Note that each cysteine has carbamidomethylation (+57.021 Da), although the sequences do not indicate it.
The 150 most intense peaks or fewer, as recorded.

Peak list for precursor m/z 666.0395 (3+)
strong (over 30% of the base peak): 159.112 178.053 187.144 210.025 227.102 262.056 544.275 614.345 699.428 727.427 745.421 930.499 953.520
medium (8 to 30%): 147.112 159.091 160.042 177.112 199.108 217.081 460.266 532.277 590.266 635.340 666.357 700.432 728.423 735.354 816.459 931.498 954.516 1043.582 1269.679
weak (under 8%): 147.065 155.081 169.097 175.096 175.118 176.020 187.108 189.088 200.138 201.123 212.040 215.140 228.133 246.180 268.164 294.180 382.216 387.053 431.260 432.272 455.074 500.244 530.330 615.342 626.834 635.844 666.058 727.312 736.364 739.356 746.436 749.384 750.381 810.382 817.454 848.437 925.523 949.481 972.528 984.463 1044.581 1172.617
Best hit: RFGVPGLPELNASQVNAVK
Conf.: high
Other possibilities: none
Modifications: none
Molecular formula: C89H146N26O26
Precursor mass error: +3.3 ppm
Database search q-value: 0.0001
Protein's organism: Arabidopsis thaliana
Precursor neutral mass: 1995.097 Da
Residues whose order the peaks leave open: R1-V4, P5-G6, S13-Q14
Fragment annotation: 147.112 = y1; 246.180 = y2; 159.112 = y3^2; 431.260 = y4; 530.330 = y5; 745.421 = y7; 816.459 = y8; 930.499 = y9; 1043.582 = y10; 1172.617 = y11; 1269.679 = y12; 635.340 = y12^2; 460.266 = b4; 614.345 = b6; 727.427 = b7; 953.520 = b9; 626.834 = y12-17^2; 432.272 = a4; 699.428 = a7; 925.523 = a9; 155.081 = internal PG; 199.108 = internal PE-28; 200.138 = internal LN-28; 227.102 = internal PE; 228.133 = internal LN; 268.164 = internal PGL; 635.844 = y12^2 isotope; 700.432 = a7 isotope; 931.498 = y9 isotope; 954.516 = b9 isotope; 1044.581 = y10 isotope

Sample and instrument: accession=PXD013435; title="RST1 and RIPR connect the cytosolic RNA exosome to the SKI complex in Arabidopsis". The sample was taken from Arabidopsis thaliana. Conditions of this sample: strain: Col-0; material: flower buds. Peptides were produced with trypsin as the protease. Run on Q Exactive.